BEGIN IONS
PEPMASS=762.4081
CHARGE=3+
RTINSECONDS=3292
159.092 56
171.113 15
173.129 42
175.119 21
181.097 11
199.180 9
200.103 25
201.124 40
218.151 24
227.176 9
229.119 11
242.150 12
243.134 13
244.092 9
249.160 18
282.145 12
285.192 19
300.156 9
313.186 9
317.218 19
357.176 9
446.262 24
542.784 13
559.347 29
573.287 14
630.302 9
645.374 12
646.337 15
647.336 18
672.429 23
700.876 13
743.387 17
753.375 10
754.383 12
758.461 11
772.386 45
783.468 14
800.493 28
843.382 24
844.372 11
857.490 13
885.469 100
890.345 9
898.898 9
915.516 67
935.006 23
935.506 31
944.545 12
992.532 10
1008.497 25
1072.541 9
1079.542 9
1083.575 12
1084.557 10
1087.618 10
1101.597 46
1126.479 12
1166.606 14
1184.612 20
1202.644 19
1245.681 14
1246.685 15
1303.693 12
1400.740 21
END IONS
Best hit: AAGLTDKDIPTTWDQLLEVAK - secure, 99%
Modifications: none
Intensity explained: 64%
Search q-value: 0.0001
Order taken from the database: A1-G3, T5-D8, A20-K21
Peak annotations: immonium W 159.092 | int. GL 171.113 | int. LL-CO 199.180 | b3 200.103 | y2-NH3 201.124 | y2 218.151 | int. LL 227.176 | int. DI 229.119 | int. QL 242.150 | int. LE 243.134 | int. DQ 244.092 | int. PTT-H2O 282.145 | a4 285.192 | int. PTT 300.156 | b4 313.186 | y3 317.218 | int. DQL 357.176 | y4 446.262 | y9-NH3++ 542.784 | y5 559.347 | y6 672.429 | y12++ 700.876 | b8 772.386 | y7-NH3 783.468 | y7 800.493 | b9 885.469 | y8 915.516 | b11 1083.575 | y9 1101.597 | b12-H2O 1166.606 | b12 1184.612 | y10 1202.644 | y11 1303.693 | y12 1400.740

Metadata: Proteins were digested with trypsin.